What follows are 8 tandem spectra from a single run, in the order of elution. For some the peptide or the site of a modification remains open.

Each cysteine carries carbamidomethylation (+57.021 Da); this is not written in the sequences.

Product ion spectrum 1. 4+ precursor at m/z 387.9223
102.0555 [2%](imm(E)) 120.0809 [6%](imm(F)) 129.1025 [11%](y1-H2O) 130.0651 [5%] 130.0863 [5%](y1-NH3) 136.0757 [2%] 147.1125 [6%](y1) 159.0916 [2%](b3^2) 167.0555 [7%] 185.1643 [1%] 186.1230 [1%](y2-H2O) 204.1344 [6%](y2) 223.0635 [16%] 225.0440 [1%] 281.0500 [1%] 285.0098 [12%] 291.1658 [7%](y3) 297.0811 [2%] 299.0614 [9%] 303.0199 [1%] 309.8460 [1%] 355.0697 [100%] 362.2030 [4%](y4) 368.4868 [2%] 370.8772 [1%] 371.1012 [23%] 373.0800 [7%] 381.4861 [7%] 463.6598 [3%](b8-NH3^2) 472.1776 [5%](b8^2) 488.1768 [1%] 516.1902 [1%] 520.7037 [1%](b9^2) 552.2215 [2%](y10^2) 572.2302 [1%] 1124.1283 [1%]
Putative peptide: KTSEGSWEPFASGK, carrying a calcium ion in place of two protons (+37.947 Da) at an undetermined site
Est. probability: 0.90
Close rivals: none in contention
Precursor neutral mass: 1547.660 Da

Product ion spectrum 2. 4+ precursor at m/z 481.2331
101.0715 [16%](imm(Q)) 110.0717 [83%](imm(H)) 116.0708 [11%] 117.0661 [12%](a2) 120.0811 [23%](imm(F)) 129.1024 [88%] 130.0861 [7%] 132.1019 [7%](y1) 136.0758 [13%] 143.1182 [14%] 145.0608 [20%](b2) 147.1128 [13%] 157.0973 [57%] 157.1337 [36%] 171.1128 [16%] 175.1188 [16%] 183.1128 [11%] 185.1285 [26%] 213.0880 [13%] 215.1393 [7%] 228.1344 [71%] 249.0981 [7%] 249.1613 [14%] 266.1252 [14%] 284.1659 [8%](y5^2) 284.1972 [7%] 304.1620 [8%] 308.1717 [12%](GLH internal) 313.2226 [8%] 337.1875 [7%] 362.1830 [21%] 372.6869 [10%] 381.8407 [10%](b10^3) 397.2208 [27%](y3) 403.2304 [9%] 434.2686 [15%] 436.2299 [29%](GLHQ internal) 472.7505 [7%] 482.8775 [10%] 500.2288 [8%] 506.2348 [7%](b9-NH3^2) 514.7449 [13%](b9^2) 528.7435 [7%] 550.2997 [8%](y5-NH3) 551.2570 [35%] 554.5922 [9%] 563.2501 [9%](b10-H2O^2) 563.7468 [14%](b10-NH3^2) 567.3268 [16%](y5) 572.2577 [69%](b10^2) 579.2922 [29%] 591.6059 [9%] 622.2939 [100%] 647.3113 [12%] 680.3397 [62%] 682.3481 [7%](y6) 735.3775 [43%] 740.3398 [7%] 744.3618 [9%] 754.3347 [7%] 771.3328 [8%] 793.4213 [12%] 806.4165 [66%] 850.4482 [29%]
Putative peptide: SGLDHKFQDDPDGLHQL
Est. probability: 0.85
Close rivals: none in contention
Molecular formula: C83H124N24O29
Mass error: +3.5 ppm
Precursor neutral mass: 1920.903 Da
Cleavage: one end was not made by the enzyme

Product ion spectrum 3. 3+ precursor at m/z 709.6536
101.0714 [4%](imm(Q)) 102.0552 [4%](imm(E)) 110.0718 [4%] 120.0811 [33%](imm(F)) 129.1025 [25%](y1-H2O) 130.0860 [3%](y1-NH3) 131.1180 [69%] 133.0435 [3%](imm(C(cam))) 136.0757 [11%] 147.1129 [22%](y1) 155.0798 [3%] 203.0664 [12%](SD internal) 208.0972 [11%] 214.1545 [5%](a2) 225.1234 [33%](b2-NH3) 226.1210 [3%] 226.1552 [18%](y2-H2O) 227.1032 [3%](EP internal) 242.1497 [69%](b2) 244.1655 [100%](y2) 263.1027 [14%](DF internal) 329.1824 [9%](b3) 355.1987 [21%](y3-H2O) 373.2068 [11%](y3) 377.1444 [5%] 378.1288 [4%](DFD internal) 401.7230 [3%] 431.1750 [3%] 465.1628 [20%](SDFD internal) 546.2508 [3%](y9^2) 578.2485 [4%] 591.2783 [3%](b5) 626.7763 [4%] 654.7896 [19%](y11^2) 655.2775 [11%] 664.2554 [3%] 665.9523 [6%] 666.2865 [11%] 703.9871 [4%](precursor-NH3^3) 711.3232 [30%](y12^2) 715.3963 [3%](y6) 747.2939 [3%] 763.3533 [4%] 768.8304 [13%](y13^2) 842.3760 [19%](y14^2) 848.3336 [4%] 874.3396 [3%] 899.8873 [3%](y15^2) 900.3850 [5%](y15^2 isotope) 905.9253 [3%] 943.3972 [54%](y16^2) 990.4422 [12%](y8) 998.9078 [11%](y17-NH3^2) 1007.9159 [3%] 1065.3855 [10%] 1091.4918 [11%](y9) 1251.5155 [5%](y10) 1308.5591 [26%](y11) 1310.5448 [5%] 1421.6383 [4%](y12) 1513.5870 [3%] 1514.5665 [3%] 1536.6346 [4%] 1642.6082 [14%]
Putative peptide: LQSDFDLGCTCDDKVEPK
Est. probability: 0.99
Close rivals: none in contention
Molecular formula: C88H139N23O34S2
Mass error: +4.4 ppm
Precursor neutral mass: 2125.939 Da
Cleavage: one end was not made by the enzyme

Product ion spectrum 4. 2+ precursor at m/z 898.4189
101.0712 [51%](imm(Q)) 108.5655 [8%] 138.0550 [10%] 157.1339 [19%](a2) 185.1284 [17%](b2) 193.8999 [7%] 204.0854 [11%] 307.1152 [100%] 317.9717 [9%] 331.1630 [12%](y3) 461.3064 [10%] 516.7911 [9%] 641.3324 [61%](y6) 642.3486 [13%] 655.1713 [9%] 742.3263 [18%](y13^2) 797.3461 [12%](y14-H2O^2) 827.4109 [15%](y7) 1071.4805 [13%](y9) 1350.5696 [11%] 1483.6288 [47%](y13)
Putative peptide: ALQPDEAEDWPGRPQS
Est. probability: 0.90
Close rivals: none in contention
Molecular formula: C77H114N22O28
Mass error: +3.3 ppm
Precursor neutral mass: 1794.823 Da
Cleavage: one end was not made by the enzyme

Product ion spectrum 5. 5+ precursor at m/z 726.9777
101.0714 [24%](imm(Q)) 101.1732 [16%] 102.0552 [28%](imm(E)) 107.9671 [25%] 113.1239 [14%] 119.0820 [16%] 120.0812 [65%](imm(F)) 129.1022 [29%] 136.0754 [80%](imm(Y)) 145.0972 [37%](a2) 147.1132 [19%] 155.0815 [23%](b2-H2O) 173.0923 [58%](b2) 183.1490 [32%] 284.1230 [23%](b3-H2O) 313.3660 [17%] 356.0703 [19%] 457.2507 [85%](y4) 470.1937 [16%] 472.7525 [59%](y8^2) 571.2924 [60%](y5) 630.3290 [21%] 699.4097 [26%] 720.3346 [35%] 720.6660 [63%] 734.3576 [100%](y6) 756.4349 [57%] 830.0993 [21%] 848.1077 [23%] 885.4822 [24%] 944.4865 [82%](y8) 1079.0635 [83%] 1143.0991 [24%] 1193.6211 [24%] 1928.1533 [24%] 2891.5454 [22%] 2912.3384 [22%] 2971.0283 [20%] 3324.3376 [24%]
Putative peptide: ATETQGVNLLFSSRRGHIFVQTDQPIYNPGQR via the M+1 peak
Est. probability: 0.55
Close rivals: none in contention
Precursor neutral mass: 3629.852 Da (M+1 peak)

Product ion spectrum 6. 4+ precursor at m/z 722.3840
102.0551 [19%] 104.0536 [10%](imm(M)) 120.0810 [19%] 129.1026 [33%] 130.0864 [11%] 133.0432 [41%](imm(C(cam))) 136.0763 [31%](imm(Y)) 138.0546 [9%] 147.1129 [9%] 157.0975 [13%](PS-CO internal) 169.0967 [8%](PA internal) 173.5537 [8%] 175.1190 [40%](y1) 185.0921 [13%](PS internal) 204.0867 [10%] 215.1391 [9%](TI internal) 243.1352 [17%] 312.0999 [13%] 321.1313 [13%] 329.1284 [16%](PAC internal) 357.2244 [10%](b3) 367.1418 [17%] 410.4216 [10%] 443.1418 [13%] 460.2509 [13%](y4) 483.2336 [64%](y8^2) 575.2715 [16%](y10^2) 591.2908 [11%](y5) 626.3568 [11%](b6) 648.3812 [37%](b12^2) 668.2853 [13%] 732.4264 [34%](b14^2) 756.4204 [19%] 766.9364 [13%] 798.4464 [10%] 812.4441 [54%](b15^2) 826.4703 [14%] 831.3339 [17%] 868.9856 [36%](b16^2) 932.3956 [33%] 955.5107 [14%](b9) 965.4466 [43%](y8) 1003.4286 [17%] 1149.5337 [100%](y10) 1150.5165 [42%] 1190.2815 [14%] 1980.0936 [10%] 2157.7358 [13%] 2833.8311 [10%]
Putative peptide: LSRPATITDKVIPACLPSPNYMVADR via the M+1 peak
Est. probability: 0.90
Close rivals: none in contention
Molecular formula: C126H209N35O38S2
Precursor neutral mass: 2885.507 Da (M+1 peak)

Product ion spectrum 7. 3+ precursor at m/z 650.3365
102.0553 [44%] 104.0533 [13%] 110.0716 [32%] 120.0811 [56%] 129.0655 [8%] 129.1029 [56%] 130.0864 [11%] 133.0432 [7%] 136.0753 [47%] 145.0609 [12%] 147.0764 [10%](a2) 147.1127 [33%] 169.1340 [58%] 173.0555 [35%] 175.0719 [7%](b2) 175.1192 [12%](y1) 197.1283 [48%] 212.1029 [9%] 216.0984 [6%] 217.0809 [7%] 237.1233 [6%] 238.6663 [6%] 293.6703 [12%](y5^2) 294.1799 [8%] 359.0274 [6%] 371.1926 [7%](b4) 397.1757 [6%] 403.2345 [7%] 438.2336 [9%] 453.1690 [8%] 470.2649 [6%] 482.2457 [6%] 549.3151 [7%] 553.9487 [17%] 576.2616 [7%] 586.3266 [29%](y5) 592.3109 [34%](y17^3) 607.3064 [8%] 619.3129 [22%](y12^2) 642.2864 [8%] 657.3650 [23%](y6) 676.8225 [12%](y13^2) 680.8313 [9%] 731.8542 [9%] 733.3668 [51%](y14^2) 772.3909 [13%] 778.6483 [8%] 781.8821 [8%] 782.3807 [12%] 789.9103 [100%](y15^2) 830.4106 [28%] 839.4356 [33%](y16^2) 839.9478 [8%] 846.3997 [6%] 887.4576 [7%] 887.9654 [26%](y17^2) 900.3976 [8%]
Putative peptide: SSPVIIDASTAIDAPSNLR with a sodium ion in place of a proton (+21.982 Da); the site is not settled
Est. probability: 0.90
Close rivals: none in contention
Precursor neutral mass: 1947.988 Da

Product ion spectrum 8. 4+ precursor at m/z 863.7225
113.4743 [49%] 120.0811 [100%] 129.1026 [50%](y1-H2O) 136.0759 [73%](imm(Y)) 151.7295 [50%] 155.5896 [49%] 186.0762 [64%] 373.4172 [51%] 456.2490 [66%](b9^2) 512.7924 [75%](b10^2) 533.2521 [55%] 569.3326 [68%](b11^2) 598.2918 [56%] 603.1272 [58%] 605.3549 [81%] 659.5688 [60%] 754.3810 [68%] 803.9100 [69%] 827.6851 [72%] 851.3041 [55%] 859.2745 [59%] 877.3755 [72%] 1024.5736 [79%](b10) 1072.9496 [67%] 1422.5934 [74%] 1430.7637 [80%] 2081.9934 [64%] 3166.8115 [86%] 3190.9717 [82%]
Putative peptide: IRPATDTGVLLALVGDDDVVPISVALVDYHSTK via the M+2 peak
Est. probability: 0.60
Close rivals: none in contention
Precursor neutral mass: 3450.861 Da (M+2 peak)

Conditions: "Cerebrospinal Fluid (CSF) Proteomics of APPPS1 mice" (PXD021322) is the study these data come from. In terms of species, the sample is from Mus musculus. 5 µL CSF denatured in urea/thiourea, reduced with DTT, alkylated with IAA, digested with LysC and trypsin, desalted on C18 StageTips; label-free 270 min nanoLC on 50 cm PepMap C18, Q Exactive top-10 DDA, two technical replicates. Experimental condition: material: cerebrospinal fluid; time: adult. The digestion used trypsin. MS instrument: Q Exactive | fragmentation: HCD.